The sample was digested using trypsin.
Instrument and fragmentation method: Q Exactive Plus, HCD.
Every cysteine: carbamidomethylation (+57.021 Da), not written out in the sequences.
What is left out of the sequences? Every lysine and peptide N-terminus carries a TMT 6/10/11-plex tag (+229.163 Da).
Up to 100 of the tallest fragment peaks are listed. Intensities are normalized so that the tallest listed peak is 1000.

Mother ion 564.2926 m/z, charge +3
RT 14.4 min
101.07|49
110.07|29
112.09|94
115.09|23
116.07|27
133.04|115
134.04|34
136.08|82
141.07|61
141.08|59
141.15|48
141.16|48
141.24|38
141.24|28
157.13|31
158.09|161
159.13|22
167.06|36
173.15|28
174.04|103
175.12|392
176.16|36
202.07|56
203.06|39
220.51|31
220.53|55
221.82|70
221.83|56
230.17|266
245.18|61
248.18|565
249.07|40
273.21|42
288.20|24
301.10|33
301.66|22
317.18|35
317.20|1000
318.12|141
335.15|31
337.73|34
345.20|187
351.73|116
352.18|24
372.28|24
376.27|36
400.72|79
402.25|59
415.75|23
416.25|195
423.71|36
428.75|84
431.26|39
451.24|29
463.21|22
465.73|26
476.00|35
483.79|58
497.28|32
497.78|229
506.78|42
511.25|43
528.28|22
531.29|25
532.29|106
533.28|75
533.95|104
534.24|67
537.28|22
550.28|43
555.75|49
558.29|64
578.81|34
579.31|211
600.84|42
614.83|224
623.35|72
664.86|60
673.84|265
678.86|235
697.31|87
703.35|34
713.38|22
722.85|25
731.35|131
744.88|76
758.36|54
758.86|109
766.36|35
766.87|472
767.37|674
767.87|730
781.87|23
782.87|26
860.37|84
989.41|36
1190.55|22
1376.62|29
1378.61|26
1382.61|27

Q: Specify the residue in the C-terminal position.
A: The residue is arginine (R).

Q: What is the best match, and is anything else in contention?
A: DKEYYAQCR
How sure: confident

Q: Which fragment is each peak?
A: 317.20 (a1); 175.12 (y1); 230.17 (intact tag); 673.84 (y8^2); 678.86 (b7^2); 497.78 (b4^2); 614.83 (b6^2); 579.31 (b5^2); 416.25 (b3^2); 345.20 (b1); 158.09 (y1-17); 318.12 (y2-17); 351.73 (b2^2); 133.04 (imm. C(cam)); 112.09 (imm. R-17); 697.31 (y5); 860.37 (y6); 136.08 (imm. Y); 534.24 (y4); 558.29 (p-18^3); 101.07 (imm. Q); 989.41 (y7); 134.04 (imm. C(cam) isotope); 335.15 (y2); 463.21 (y3)